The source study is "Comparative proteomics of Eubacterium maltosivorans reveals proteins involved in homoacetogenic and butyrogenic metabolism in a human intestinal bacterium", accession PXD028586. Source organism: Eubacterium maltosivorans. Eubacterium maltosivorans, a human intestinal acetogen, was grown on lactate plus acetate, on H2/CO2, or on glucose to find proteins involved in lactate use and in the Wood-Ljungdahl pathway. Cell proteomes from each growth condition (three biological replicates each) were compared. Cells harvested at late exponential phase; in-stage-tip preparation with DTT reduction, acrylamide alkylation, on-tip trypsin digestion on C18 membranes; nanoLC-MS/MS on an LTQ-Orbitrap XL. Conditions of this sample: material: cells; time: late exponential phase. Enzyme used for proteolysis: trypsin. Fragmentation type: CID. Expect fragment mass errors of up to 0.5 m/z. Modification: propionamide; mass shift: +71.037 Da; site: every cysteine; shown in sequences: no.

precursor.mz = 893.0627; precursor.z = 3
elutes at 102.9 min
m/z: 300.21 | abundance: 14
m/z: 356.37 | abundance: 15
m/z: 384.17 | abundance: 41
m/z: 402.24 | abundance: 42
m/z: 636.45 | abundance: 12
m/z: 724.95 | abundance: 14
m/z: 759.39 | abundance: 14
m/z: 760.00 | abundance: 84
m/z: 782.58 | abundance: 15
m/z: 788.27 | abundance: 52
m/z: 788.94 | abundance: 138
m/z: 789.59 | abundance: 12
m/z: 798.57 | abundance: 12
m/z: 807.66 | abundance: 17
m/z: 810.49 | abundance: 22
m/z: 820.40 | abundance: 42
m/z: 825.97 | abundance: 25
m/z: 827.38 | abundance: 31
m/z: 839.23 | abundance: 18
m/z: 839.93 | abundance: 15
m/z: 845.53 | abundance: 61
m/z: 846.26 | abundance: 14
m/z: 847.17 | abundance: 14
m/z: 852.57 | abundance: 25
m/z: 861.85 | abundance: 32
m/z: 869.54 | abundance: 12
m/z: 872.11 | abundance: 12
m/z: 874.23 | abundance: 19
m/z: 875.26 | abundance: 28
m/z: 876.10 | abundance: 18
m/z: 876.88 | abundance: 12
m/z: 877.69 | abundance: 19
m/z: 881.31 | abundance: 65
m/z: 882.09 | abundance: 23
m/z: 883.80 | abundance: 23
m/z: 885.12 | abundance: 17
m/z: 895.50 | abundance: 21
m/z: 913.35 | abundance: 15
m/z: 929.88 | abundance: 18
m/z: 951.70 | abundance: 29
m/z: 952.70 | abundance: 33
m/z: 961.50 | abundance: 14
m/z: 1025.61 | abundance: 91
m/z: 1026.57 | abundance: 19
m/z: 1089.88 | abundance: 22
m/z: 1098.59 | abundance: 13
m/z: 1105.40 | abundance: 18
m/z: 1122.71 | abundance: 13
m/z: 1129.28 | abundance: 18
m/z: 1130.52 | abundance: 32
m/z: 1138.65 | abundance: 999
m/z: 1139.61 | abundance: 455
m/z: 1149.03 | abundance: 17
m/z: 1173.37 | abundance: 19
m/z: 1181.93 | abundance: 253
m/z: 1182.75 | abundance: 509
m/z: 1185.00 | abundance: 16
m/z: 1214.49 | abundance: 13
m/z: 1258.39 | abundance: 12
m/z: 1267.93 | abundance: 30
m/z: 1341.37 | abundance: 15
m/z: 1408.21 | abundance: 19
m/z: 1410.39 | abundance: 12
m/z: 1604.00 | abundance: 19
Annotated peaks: 1025.61 y18(2+); 1089.88 y19(2+); 1138.65 y20(2+); 1181.93 y21(2+); 402.24 b5; 384.17 b5-H2O
Peptide: GSGLSPEFNWSEDGGMLDSSKDAYK
Match probability: 99%
Also possible: none in contention
Modified residues: none; Elemental formula: C115H169N29O43S; Monoisotopic mass: 2676.1650 Da; Error: +0.5 ppm; Explained intensity: 38%; From protein: Cyclase family protein (CPZ25_002760, A0A4P9C4N6); Residues: 83-107; Organism: Eubacterium maltosivorans; Residues the ladder does not order: G1-L4, F8-K25